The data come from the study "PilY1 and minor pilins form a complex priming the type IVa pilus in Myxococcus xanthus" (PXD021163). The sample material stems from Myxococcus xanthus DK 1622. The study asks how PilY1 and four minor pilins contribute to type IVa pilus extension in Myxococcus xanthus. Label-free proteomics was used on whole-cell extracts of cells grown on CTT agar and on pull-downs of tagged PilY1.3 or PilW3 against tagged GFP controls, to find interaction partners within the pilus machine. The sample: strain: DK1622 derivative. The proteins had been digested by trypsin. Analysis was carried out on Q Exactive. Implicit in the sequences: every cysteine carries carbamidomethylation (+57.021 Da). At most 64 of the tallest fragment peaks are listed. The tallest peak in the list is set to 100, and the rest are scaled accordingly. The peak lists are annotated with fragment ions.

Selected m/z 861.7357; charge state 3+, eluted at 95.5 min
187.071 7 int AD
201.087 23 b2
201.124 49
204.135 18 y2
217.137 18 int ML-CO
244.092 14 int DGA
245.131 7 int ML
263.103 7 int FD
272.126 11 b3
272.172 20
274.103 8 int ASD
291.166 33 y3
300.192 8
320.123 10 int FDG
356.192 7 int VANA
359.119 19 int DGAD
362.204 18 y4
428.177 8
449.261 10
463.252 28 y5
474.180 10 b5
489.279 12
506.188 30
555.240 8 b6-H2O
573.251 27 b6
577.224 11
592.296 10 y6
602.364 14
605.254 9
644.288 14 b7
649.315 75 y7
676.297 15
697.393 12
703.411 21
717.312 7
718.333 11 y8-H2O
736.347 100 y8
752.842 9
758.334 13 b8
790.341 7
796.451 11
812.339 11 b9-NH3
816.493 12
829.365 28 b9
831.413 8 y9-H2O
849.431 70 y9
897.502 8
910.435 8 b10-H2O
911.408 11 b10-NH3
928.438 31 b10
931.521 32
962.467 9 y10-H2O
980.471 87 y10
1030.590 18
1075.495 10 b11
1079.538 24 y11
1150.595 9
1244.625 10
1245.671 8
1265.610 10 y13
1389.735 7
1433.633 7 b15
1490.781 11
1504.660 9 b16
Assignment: AEASDVANAVFDGADAVMLSGETASGK (99%)
Mods: none
Calculated monoisotopic mass: 2582.1806 Da
Error: +1.8 ppm
Intensity explained: 69%
Bond coverage: 21 of 26
Neutral mass: 2582.185 Da
Order taken from the database: A1-E2, S4-D5, D12-A14, G26-K27
Apparently also in the isolation window: TVVPLGTSGAIVTSGNTVDLTLSNLR [z=3] - 201.124 b2 | 300.192 b3 | 489.279 y4 | 602.364 y5 | 703.411 y6 | 816.493 y7 | 931.521 y8 | 1030.590 y9 | 1389.735 y13 | 1490.781 y14